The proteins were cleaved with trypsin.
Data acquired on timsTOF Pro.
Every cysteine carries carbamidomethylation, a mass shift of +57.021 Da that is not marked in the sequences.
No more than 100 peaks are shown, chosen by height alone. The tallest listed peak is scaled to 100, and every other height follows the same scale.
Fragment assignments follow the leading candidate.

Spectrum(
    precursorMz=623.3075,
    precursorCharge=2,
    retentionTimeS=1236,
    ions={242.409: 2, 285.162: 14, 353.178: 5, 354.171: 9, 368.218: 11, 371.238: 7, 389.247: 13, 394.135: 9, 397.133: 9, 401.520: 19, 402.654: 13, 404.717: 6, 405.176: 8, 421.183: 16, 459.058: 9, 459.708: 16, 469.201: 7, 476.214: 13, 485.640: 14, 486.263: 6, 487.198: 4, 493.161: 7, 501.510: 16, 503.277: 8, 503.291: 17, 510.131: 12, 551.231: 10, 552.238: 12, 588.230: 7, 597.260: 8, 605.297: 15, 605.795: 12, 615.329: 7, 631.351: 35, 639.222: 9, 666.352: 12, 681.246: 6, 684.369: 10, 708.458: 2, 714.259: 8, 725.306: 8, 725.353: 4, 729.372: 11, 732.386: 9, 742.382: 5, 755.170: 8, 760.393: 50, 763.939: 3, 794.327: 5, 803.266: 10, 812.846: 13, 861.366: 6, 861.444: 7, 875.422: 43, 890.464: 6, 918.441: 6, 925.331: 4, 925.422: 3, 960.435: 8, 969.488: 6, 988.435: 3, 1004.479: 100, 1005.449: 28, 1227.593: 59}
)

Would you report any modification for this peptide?
No.

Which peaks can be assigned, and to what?
389.247 is y3, 503.291 is y4, 631.351 is y5, 760.393 is y6, 875.422 is y7, 1004.479 is y8, 371.238 is y3-18, 486.263 is y4-17, 742.382 is y6-18, 353.178 is b3-18, 354.171 is b3-17, 597.260 is b5-18, 725.306 is b6-18

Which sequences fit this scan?
QLEDEQNTLR [0.99]